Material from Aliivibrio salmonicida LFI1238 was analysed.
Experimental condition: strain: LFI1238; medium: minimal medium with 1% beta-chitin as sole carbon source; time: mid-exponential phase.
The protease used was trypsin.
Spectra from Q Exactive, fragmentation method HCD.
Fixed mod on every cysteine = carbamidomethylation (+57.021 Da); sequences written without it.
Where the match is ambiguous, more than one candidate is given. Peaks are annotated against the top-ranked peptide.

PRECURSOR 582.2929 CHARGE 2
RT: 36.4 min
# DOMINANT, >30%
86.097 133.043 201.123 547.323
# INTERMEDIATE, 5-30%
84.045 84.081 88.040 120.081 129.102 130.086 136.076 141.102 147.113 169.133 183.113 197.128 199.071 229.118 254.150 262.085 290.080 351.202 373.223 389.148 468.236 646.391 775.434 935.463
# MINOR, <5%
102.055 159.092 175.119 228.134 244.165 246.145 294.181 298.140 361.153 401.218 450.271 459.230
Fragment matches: 84.045 imm. E-H2O; 84.081 imm. K-NH3; 86.097 imm. L/I; 88.040 a1; 102.055 imm. E; 120.081 imm. F; 129.102 y1-H2O; 130.086 y1-NH3; 133.043 imm. C(cam); 147.113 y1; 169.133 VP-CO internal; 197.128 VP internal; 201.123 a2; 229.118 b2; 254.150 PVG internal; 262.085 CE-CO internal; 290.080 CE internal; 294.181 y2; 351.202 y3; 361.153 a3; 389.148 b3; 401.218 PVGF internal; 450.271 y4; 459.230 y8-H2O 2+; 468.236 y8 2+; 547.323 y5; 646.391 y6; 775.434 y7; 935.463 y8
Best match: DLCEVPVGFK (prob. 0.99)
Modifications: only the fixed ones | Precursor error: +1.7 ppm | Explained intensity: 88% | Bond coverage: 8 of 9 | Source protein: Phosphoglucomutase (pgm, B6EHM4) | Position in protein: 365-374 | Protein's organism: Aliivibrio salmonicida | Neutral mass: 1162.571 Da | Residues the ladder does not order: D1-L2